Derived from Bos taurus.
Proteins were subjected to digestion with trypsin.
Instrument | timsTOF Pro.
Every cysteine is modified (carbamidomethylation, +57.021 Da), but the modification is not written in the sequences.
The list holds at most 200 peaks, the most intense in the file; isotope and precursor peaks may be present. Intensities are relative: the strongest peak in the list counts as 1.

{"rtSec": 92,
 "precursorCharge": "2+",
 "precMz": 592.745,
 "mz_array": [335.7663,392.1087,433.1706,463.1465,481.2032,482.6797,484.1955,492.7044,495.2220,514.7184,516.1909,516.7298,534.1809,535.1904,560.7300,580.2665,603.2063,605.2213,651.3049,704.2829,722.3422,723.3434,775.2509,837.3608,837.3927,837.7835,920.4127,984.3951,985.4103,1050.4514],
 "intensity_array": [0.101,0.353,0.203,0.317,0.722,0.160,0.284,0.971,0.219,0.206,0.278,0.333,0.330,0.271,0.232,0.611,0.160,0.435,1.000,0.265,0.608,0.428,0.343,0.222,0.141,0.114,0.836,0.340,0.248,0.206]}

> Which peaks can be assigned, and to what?
392.1087	internal EM(+15.99)D
463.1465	b4
481.2032	y4
484.1955	y9-NH3(2+)
492.7044	y9(2+)
534.1809	b5
580.2665	y5
605.2213	b6
651.3049	y6
704.2829	b7
722.3422	y7
723.3434	y7 isotope
837.3608	y8
984.3951	y9

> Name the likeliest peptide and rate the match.
AEM(+15.99)DAAVSSCK
Confidence: secure, 99%

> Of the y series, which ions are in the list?
y4, y5, y6, y7, y8 and y9.

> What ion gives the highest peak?
The annotation at m/z 651.3049 is y6, which stands for the last 6 residues (AVSSCK), charge 1+.